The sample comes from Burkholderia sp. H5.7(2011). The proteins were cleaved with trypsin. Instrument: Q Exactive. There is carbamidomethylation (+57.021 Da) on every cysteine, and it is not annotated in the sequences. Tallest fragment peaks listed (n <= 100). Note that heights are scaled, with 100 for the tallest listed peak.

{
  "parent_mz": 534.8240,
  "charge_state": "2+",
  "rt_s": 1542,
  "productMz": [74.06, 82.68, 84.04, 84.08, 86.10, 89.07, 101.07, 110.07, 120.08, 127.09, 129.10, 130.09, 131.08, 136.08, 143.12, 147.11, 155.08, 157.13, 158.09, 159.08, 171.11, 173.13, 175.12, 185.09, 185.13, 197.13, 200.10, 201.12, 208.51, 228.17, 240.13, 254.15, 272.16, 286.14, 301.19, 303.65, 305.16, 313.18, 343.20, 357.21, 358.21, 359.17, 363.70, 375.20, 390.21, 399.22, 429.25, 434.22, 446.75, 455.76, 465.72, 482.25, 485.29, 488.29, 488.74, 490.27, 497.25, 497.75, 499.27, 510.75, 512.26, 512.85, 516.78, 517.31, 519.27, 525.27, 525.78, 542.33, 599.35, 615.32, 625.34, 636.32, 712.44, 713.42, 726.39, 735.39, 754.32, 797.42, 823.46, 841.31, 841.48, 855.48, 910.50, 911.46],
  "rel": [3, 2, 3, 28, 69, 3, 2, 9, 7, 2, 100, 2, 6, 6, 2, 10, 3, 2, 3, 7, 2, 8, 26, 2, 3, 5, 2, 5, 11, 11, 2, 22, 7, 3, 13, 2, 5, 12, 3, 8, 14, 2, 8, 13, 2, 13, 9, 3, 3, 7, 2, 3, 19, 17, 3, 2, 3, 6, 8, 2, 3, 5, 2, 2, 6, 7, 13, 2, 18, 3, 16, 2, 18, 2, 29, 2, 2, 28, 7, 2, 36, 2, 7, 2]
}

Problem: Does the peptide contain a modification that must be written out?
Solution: No, there is none to report.

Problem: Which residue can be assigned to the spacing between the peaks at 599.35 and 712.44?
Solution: The observed gap, 113.09, agrees with the residue mass of leucine or isoleucine (L/I), 113.08.

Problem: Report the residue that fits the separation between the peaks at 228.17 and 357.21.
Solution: The peaks are 129.04 apart, matching glutamate (E) with residue mass 129.04.

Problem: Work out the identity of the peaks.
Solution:
ion	m/z
immonium E-H2O	84.04
immonium K-NH3	84.08
immonium L/I	86.10
y1-H2O	129.10
y1-NH3	130.09
y1	147.11
b2	228.17
y3	301.19
b3	357.21
y4	358.21
y5	429.25
y10++	485.29
y6	542.33
y7	599.35
y8	712.44
y9	841.48

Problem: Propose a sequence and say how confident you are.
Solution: VKELGLAGPGK, probability 0.99
Probable second peptide in the scan: ASLATHIAER, charge 2, m/z 534.79; its peaks: b2 159.08, y1 175.12, b4 343.20, y3 375.20, y5 625.34, y6 726.39, y7 797.42